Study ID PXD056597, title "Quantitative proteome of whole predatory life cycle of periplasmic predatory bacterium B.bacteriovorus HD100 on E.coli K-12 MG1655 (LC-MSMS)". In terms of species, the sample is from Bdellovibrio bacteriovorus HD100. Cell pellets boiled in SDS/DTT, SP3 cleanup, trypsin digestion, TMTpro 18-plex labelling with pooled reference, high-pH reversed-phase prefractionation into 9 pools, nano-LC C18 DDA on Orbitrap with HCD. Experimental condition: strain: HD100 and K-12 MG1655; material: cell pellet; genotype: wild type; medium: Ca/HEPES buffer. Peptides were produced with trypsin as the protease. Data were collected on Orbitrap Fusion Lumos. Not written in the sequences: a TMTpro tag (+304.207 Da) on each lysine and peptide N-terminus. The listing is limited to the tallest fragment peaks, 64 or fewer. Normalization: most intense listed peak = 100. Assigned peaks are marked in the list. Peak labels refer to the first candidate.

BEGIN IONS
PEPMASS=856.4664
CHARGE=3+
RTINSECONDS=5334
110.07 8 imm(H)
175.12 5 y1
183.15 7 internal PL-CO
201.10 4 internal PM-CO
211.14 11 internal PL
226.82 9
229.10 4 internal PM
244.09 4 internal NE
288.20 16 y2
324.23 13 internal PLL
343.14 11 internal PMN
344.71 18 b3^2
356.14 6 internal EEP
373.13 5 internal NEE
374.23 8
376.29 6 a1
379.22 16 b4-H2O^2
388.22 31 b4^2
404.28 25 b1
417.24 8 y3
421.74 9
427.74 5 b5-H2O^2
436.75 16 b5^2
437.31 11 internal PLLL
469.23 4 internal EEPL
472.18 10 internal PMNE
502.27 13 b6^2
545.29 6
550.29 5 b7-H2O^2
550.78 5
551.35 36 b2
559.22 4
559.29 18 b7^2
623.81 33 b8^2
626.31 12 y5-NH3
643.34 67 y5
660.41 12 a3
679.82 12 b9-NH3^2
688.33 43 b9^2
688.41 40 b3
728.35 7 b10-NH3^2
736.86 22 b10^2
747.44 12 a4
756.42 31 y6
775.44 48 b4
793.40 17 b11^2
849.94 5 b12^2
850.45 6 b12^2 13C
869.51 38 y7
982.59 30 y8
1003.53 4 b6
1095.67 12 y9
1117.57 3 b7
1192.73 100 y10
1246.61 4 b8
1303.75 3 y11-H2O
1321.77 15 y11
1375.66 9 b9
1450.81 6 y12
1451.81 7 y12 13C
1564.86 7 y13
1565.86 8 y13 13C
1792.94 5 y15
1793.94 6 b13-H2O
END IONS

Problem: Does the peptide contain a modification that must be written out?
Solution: No modifications to list.

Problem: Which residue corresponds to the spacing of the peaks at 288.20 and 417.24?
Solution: Subtraction gives 129.04, which matches the residue mass of glutamate (E) (129.04).

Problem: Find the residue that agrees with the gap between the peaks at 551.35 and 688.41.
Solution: The difference is 137.06, which corresponds to histidine (H), residue mass 137.06.

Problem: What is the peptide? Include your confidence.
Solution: VFHSPMNEEPLLLIPEELR
Confidence: near certain, 99%

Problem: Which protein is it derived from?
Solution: Serine protein kinase (prkA, Q6MR70), residues 168 to 186.

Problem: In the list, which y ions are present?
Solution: y1, y2, y3, y5, y6, y7, y8, y9, y10, y11, y12, y13 and y15.

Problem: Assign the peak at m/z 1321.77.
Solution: That's y11 at m/z 1321.77, in other words the last 11 residues (EPLLLIPEELR), charge 1+.